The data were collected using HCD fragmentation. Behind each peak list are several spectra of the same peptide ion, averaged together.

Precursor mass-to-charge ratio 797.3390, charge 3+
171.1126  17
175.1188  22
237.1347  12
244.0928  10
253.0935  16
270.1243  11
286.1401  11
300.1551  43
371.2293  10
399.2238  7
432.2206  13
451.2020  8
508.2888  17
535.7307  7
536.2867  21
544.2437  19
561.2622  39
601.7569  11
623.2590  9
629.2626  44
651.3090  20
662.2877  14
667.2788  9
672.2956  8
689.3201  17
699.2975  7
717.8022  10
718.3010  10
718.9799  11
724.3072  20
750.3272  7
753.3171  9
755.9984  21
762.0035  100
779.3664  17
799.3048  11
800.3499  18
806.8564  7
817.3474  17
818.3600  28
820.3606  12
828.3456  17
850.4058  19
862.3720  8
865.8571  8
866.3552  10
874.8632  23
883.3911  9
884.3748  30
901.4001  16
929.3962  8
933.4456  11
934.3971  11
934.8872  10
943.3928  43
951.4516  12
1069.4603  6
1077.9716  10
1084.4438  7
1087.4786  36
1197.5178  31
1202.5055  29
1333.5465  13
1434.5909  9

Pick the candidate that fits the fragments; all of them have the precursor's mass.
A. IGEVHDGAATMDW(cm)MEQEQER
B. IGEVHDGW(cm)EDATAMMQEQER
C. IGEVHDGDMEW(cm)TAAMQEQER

Option A: IGEVHDGAATMDW(cm)MEQEQER.

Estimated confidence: confident, 99%
Fragment matches: {"y1": 175.1188, "y3": 432.2206, "y4": 561.2622, "y5": 689.3201, "y6": 818.3600, "b2": 171.1126, "b3": 300.1551, "b4": 399.2238, "b5": 536.2867, "b6": 651.3090, "b8": 779.3664, "b9": 850.4058, "b10": 951.4516, "b12": 1197.5178, "y5-NH3": 672.2956, "y6-H2O": 800.3499, "b10-H2O": 933.4456, "a4": 371.2293, "a5": 508.2888, "internal DGA": 244.0928, "internal GEV": 286.1401}